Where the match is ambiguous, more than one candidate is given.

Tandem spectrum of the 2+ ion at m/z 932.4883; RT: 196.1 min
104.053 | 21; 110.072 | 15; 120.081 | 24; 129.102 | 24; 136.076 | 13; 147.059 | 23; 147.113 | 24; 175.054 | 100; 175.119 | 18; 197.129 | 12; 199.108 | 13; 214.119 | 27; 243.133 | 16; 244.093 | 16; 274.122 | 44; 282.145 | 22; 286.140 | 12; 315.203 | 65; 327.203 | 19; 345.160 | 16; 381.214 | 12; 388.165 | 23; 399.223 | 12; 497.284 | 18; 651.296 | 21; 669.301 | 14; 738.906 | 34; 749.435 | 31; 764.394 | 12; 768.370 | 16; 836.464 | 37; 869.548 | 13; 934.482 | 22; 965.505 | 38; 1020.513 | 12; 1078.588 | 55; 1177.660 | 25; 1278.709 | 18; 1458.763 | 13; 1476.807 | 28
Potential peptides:
1. [+43.0058]-MVNPTTVLESPHSLPAK (confidence 0.99)
Formula: C81H134N22O26S | Calculated monoisotopic mass: 1862.9560 Da | Matched intensity: 72% | Bond coverage: 11 of 16 | Protein: E3 ubiquitin-protein ligase HUWE1 (HUWE1, Q7Z6Z7) | Taxon: Homo sapiens | Order not fixed by the main ion series: P4-T5, P11-L14, P15-A16
Assignments: 175.05 (b1); 315.20 (y3); 1078.59 (y10); 274.12 (b2); 965.51 (y9); 836.46 (y8); 738.91 (y14++); 749.44 (y7); 1476.81 (y14); 214.12 (VN internal); 1177.66 (y11); 147.11 (y1); 129.10 (y1-H2O); 147.06 (a1); 388.17 (b3); 104.05 (immonium M); 1278.71 (y12); 768.37 (b7-H2O); 243.13 (LE internal); 110.07 (immonium H); 669.30 (b6-H2O); 199.11 (PT internal); 399.22 (PTTV internal)

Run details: The sample was taken from Homo sapiens. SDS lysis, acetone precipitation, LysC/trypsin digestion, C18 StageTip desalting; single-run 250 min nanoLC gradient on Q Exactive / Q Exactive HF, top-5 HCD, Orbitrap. Recorded for this sample: material: cell line; strain: SNU119. Enzymatic digestion was performed using trypsin. Precursors were fragmented using HCD.